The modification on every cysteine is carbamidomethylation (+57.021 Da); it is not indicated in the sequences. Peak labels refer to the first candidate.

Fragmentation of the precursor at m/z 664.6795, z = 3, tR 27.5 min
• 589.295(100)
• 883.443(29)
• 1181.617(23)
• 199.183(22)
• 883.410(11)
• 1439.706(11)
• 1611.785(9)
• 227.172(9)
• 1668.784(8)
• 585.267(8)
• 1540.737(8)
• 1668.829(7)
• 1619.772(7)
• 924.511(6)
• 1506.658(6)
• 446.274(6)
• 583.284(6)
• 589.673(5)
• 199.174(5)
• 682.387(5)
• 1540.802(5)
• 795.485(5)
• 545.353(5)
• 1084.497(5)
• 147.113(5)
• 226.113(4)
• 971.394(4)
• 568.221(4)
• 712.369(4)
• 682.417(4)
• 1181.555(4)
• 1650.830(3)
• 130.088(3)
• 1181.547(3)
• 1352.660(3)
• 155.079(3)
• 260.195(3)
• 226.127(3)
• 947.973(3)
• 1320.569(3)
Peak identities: 147.113 [y1] | 260.195 [y2] | 446.274 [y3] | 545.353 [y4] | 682.417 [y5] | 795.485 [y6] | 1181.617 [y9] | 1352.660 [y11] | 1439.706 [y12] | 1540.737 [y13] | 1611.785 [y14] | 1668.829 [y15] | 883.443 [y16²⁺] | 589.295 [y16³⁺] | 227.172 [b2] | 130.088 [y1-NH3] | 1650.830 [y15-H2O] | 199.183 [a2] | 155.079 [PG internal]
Possible sequences:
1. LIPGATSGNPCEIHVWIK	secure, 99%
Mods: only the fixed ones
Chemical formula: C90H142N24O25S
Calculated mass: 1991.0299 Da
Backbone bonds with an ion: 13 of 17
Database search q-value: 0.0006
Measured neutral mass: 1991.017 Da
Residues whose order the peaks leave open: G8-N9, P10-E12

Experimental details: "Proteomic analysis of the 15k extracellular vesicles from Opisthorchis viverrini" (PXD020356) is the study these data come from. The sample originates from Opisthorchis viverrini. The sample: material: extracellular vesicles pelleting at 15,000 g (microvesicles); extract: EV cargo (luminal) proteins. The digestion used trypsin. Acquired on TripleTOF 6600.